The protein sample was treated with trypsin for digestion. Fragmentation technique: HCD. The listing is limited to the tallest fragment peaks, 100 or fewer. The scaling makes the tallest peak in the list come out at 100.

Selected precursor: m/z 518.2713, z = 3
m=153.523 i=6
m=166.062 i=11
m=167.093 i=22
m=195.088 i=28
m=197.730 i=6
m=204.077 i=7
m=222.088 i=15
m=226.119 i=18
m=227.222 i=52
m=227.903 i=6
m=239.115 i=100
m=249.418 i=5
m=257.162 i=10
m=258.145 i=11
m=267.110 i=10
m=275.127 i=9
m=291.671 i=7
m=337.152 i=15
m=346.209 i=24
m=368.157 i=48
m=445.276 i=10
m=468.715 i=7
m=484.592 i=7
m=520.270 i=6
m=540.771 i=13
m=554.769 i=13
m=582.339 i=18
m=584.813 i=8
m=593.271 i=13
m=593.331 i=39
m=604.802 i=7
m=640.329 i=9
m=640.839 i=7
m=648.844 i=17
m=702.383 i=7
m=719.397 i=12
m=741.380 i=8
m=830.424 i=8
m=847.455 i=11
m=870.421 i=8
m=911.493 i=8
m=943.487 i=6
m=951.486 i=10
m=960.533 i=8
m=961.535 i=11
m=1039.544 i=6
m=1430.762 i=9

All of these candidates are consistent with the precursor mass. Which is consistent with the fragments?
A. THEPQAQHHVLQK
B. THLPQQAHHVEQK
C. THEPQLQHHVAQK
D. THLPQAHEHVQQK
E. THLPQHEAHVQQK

The answer is C.

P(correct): 0.99
Labelled peaks: {"226.119": "int PQ", "239.115": "b2", "257.162": "y2-H2O", "258.145": "y2-NH3", "267.110": "int HE", "275.127": "int HH", "291.671": "y5++", "346.209": "y3", "368.157": "b3", "445.276": "y4", "484.592": "y12+++", "554.769": "b9++", "582.339": "y5", "584.813": "y10-NH3++", "593.271": "b5", "593.331": "y10++", "648.844": "y11-H2O++", "719.397": "y6", "741.380": "int PQLQHH", "830.424": "y7-NH3", "847.455": "y7", "960.533": "y8"}